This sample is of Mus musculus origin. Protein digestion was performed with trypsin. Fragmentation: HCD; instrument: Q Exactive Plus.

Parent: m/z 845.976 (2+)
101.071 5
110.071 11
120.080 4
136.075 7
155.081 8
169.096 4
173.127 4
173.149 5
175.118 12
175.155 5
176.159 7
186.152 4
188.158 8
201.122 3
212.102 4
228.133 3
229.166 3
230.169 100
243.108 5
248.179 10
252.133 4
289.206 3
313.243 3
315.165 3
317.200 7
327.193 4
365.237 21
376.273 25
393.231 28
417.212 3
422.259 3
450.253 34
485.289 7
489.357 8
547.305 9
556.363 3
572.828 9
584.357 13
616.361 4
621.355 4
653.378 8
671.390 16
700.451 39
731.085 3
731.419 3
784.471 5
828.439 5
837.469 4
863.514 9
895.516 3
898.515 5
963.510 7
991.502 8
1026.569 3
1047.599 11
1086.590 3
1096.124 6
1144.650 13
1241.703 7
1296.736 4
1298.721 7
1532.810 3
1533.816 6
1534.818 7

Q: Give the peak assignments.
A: 136.075 = immonium Y, 155.081 = GP internal, 212.102 = PN internal, 228.133 = NL internal, 230.169 = whole tag, 252.133 = GPP internal, 365.237 = a1, 376.273 = y1, 393.231 = b1, 422.259 = a2, 450.253 = b2, 489.357 = y2, 547.305 = b3, 572.828 = y8²⁺, 621.355 = y9²⁺, 700.451 = y4, 828.439 = b6, 837.469 = precursor-NH3²⁺, 863.514 = y5, 963.510 = a7, 991.502 = b7, 1047.599 = y7, 1144.650 = y8, 1241.703 = y9, 1298.721 = y10

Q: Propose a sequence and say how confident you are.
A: [TMT6plex]-YGPPPSYPNLK[TMT6plex], almost certain